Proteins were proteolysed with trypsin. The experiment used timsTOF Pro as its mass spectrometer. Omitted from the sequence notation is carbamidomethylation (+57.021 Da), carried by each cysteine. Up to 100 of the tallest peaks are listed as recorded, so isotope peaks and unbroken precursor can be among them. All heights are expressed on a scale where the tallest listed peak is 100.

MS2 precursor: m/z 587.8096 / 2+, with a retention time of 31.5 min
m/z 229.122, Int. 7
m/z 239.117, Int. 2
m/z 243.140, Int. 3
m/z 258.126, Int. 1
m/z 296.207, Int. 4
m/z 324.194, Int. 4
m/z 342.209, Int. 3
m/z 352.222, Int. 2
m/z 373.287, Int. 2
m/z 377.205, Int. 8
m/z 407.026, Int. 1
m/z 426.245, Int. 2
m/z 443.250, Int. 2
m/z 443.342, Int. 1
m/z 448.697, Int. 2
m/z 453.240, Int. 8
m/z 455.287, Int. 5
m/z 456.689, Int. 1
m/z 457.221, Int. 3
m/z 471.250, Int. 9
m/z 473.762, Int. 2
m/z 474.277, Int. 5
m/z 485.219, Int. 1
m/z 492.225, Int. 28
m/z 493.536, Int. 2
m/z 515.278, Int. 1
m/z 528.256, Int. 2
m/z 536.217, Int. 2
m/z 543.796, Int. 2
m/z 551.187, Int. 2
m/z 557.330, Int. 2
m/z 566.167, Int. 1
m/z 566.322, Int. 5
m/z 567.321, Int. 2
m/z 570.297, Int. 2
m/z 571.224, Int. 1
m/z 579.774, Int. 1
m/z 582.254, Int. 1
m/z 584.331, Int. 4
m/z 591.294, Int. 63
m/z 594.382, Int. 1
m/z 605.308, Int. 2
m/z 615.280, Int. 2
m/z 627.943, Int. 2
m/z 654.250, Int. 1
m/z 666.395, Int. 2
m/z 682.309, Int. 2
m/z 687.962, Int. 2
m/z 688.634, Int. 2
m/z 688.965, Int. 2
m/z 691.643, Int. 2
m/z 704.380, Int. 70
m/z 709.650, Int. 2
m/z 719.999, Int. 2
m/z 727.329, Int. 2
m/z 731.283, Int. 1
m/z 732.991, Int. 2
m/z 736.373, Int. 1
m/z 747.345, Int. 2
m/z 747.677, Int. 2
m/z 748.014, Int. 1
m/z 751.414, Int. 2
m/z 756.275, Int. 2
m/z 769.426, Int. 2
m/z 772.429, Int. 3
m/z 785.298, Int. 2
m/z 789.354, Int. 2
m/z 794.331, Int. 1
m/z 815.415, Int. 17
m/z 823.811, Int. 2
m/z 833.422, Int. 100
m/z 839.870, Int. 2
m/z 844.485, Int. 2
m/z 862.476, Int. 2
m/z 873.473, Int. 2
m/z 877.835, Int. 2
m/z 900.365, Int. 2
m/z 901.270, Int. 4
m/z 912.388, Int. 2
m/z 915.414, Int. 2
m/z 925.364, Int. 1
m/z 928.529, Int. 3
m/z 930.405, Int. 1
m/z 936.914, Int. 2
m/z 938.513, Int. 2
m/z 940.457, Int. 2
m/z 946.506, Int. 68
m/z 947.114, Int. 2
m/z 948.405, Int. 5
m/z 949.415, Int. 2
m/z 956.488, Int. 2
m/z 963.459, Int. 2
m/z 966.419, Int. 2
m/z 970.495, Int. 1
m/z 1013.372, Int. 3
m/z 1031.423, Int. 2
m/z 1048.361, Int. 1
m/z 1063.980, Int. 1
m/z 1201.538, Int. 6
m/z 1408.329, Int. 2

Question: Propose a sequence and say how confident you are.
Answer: EVIELVDAMR
Confidence: confident

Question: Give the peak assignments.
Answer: {"833.42": "y7", "704.38": "y6", "946.51": "y8", "591.29": "y5", "492.23": "y4", "815.42": "y7-H2O", "471.25": "b4", "453.24": "b4-H2O", "229.12": "b2", "455.29": "internal VIEL", "566.32": "b5-H2O", "584.33": "b5", "324.19": "b3-H2O", "443.25": "a4", "567.32": "b5-H2O 13C", "473.76": "y8²⁺"}

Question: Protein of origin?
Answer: Nucleotide exchange factor SIL1 (L914_06525, W2NM92), residues 451 to 460 (other genes whose proteins hold it: 5).

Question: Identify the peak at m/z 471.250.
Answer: At m/z 471.250: b4, corresponding to the first 4 residues (EVIE), charge 1+.

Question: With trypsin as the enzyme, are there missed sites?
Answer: No missed cleavages.